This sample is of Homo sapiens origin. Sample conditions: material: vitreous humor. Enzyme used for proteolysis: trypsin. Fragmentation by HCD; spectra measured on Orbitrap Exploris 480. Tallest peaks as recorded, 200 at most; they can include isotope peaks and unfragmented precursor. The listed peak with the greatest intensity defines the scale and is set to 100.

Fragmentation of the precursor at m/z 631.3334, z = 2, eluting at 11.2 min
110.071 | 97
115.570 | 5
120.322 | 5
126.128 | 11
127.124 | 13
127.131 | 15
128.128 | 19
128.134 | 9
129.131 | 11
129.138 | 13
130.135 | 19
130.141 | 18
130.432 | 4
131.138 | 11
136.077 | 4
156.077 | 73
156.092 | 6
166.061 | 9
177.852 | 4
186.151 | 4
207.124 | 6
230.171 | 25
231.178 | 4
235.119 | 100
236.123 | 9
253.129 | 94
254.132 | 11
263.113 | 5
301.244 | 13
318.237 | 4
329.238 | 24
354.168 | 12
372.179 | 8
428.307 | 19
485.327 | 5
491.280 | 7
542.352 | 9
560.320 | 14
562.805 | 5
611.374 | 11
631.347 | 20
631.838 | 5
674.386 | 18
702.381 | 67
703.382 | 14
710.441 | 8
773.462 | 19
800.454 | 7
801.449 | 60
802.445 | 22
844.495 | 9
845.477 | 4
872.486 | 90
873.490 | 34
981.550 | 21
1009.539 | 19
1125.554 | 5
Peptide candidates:
* [TMT6plex]-VVGGC[Carbamidomethyl]VAHPH, probability 90%
PTMs: a TMT 6/10/11-plex tag on the N-terminus and carbamidomethylation on C5
Theoretical neutral mass: 1260.6600 Da
Matched intensity: 85%
Protein: Plasminogen (PLG, P00747)
Protein positions: 581-590
Taxon: Homo sapiens
Cleavage: one end was not made by the enzyme
What each peak is: 156.077 = y1 | 253.129 = y2 | 329.238 = b1 | 428.307 = b2 | 485.327 = b3 | 542.352 = b4 | 702.381 = b5 | 801.449 = b6 | 872.486 = b7 | 1009.539 = b8 | 235.119 = y2-H2O | 372.179 = y3-H2O | 301.244 = a1 | 674.386 = a5 | 844.495 = a7 | 981.550 = a8 | 110.071 = immonium H | 230.171 = tag ion | 126.128 = reporter | 127.124 = reporter | 127.131 = reporter | 128.128 = reporter | 128.134 = reporter | 129.131 = reporter | 129.138 = reporter | 130.135 = reporter | 130.141 = reporter | 131.138 = reporter | 236.123 = y2-H2O 13C | 254.132 = y2 13C | 703.382 = b5 13C | 802.445 = b6 13C | 873.490 = b7 13C